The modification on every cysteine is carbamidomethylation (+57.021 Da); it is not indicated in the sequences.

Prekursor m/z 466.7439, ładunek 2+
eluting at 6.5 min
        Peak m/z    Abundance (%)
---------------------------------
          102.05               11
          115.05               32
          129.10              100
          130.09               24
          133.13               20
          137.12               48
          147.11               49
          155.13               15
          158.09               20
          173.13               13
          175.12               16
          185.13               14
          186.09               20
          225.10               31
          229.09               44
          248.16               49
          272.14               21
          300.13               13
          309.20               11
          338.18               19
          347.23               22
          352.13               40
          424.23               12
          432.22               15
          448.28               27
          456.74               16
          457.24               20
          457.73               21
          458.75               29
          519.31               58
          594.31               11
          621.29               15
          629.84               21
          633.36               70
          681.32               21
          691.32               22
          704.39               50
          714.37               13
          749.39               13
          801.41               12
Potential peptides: {"GGNANATVTK": "secure, 99%"}
Modifications: none; Theoretical neutral mass: 931.4723 Da; Mass error: +1.0 ppm
Fragment ions:
  115.05 b2
  129.10 y1-H2O
  130.09 y1-NH3
  147.11 y1
  158.09 int NA-CO
  186.09 int NA
  229.09 b3
  248.16 y2
  272.14 a4
  300.13 b4
  347.23 y3
  448.28 y4
  457.73 precursor-H2O++
  519.31 y5
  633.36 y6
  704.39 y7
  801.41 y8-NH3

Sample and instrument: The sample comes from Homo sapiens. Experimental condition: extract: whole proteome; method: triplex SILAC (light/medium/heavy), basic reversed-phase fractionation, Q Exactive; silac mix: light DMSO, medium lenalidomide 1 uM, heavy lenalidomide 10 uM; fraction: 04. Proteolytic enzyme: trypsin. Dissociation method: HCD.